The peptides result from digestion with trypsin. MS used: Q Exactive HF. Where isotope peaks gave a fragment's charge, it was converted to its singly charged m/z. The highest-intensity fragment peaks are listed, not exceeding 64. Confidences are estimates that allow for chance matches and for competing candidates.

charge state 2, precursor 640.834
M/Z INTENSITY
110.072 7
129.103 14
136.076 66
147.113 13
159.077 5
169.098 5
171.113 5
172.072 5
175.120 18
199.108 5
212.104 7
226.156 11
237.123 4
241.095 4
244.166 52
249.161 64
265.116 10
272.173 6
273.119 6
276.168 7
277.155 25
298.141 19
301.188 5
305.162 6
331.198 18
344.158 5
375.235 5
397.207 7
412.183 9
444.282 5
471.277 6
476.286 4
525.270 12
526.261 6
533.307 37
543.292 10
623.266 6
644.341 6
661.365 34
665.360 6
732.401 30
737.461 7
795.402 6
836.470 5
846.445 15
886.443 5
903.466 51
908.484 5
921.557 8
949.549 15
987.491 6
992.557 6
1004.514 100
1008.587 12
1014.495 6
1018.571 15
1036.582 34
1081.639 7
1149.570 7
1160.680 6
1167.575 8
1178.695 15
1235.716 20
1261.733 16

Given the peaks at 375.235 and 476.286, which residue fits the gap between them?
Gap 101.051: threonine (T), residue mass 101.048.

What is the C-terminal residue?
Arginine (R).

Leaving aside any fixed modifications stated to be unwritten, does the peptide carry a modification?
Negative.

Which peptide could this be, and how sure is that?
LYTGNAQGTVTR [99%]

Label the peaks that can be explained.
  175.120 y1
  276.168 y2
  375.235 y3
  476.286 y4
  533.307 y5
  661.365 y6
  732.401 y7
  846.445 y8
  903.466 y9
  1004.514 y10
  1167.575 y11
  277.155 b2
  644.341 y6-NH3
  886.443 y9-NH3
  1149.570 y11-H2O
  987.491 b10-H2O
  249.161 a2
  159.077 TG internal
  172.072 GN internal
  273.119 TGN internal
  344.158 TGNA internal
  136.076 immonium Y

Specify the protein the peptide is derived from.
Trypsin (SRIMR7_00110, A0ABY3YS49), residues 443 to 454.